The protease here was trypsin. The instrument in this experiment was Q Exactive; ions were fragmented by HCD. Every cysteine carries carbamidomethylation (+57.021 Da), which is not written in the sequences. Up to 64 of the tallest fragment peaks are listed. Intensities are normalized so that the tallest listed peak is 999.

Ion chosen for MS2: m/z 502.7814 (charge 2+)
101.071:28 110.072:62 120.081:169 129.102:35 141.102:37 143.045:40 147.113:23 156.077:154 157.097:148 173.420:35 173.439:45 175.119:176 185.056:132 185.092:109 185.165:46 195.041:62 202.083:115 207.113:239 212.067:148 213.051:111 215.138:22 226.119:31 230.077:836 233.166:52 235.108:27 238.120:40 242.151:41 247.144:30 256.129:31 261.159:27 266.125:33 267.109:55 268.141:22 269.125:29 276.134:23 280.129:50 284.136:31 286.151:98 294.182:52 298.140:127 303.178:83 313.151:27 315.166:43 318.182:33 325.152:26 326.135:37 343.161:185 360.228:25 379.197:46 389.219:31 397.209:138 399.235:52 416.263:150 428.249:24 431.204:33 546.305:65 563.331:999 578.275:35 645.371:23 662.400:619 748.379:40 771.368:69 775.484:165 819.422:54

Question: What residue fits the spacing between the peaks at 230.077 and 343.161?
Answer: Spacing 113.084 -> leucine or isoleucine (L/I), residue mass 113.084.

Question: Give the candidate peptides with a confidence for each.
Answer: DNLVFLQR, confident, 99%

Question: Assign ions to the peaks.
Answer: 101.071 is Q immonium, 120.081 is F immonium, 175.119 is y1, 202.083 is a2, 212.067 is b2-18, 213.051 is b2-17, 230.077 is b2, 233.166 is internal FL-28, 242.151 is internal LQ, 247.144 is internal VF, 261.159 is internal FL, 286.151 is y2-17, 303.178 is y2, 315.166 is a3, 325.152 is b3-18, 326.135 is b3-17, 343.161 is b3, 360.228 is internal LVF, 389.219 is internal FLQ, 399.235 is y3-17, 416.263 is y3, 546.305 is y4-17, 563.331 is y4, 645.371 is y5-17, 662.400 is y5, 775.484 is y6

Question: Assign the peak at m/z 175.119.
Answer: mz=175.119; ion=y1; description=the last residue (R), charge 1+

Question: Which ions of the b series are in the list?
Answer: b2 and b3.

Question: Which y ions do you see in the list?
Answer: y1, y2, y3, y4, y5 and y6.